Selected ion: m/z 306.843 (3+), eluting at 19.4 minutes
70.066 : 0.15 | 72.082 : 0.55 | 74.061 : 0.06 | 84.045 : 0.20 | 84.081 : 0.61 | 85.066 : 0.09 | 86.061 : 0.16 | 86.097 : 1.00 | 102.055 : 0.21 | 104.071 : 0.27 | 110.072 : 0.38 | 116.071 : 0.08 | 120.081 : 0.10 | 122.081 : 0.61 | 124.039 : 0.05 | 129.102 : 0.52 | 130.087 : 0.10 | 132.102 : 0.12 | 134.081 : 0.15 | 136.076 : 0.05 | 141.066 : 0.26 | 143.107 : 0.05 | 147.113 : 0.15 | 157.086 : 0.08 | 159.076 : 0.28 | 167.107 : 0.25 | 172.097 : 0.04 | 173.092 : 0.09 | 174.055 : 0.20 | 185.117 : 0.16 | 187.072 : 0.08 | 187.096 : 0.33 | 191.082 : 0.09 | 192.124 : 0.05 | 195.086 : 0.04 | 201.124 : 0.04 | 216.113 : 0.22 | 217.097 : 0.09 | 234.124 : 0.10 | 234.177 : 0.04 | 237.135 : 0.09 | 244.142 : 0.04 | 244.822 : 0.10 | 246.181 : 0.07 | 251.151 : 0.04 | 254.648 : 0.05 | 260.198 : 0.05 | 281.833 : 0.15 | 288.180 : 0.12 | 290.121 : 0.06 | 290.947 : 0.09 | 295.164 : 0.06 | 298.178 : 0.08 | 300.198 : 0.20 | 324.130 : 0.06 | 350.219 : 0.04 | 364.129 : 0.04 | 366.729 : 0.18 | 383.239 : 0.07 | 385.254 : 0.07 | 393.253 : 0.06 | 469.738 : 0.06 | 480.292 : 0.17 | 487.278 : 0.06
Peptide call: GEHLVHVK (99%)
Mods: none
Monoisotopic mass: 917.5083 Da
Explained intensity: 47%
Backbone bonds with an ion: 5 of 7
Protein match: Filamin-A (FLNA, P21333)
Protein positions: 2017-2024
Neutral mass: 917.507 Da
Order not shown by the fragments: G1-E2, L4-V5
Peak identities:
147.113: y1
74.061: y1 2+
246.181: y2
383.239: y3
192.124: y3 2+
366.729: y6 2+
244.822: y6 3+
187.072: b2
324.130: b3
129.102: y1-H2O
130.087: y1-NH3
159.076: a2
350.219: internal-HLV
487.278: internal-HLVH
72.082: imm(V)
84.045: imm(E-H2O)
84.081: imm(K-NH3)
86.097: imm(L/I)
102.055: imm(E)
110.072: imm(H)

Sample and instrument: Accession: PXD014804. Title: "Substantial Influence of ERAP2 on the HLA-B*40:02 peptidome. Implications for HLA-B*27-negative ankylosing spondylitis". Source organism: Homo sapiens. The study asks how the aminopeptidase ERAP2 shapes the peptide repertoire presented by HLA-B*40:02, an MHC class I allele linked to ankylosing spondylitis. HLA-B*40:02-bound peptides from wild-type and CRISPR ERAP2-knockout C1R-B*40:02 transfectant cells were compared by label-free quantitative LC-MS/MS, with three independent preparations per cell line. Recorded for this sample: strain: HMy2.C1R transfected with HLA-B*40:02; material: B lymphoblastoid cells; extract: HLA class I-bound peptides (W6/32 immunoaffinity, acid elution). The peptides were not produced by a protease digestion step. Spectra were recorded on Q Exactive using HCD fragmentation.